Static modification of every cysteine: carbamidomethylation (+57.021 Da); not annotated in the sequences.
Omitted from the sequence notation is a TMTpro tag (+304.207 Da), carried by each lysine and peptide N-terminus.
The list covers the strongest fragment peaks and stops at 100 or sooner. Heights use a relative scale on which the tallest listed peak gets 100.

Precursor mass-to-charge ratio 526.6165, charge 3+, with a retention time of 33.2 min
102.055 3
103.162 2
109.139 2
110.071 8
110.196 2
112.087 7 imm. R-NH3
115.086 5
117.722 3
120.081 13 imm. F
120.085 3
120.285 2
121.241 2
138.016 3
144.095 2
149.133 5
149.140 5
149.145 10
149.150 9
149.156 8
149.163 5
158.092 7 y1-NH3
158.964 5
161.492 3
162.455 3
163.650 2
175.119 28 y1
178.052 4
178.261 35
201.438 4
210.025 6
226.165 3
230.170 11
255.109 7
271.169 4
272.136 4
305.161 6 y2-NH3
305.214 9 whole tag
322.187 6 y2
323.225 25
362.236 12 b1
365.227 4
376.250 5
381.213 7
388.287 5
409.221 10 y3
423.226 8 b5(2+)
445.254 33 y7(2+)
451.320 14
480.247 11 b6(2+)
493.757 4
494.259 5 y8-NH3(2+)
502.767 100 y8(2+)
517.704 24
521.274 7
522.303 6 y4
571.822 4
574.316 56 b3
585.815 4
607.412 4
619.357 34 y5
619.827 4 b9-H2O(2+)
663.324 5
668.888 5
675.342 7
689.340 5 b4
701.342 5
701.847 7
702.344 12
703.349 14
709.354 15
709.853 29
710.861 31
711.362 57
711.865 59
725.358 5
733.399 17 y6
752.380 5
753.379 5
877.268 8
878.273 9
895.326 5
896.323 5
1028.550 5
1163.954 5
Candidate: GPDDRNPISFR
P(correct): 99%
Modified residues: only the fixed ones
Formula: C62[13C]7H109N19[15N]2O21
Bond coverage: 9 of 10
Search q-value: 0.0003
From protein: Regulator of MON1-CCZ1 complex (Rmc1, Q8VC42)
Residues: 50-60
Species: Mus musculus
Measured neutral mass: 1576.828 Da
Order not shown by the fragments: P2-D3

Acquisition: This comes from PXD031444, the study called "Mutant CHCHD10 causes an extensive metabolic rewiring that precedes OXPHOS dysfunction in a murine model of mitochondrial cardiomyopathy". The sample is from Mus musculus. Enzymatic digestion was performed using trypsin. Acquired on Orbitrap Fusion Lumos with HCD.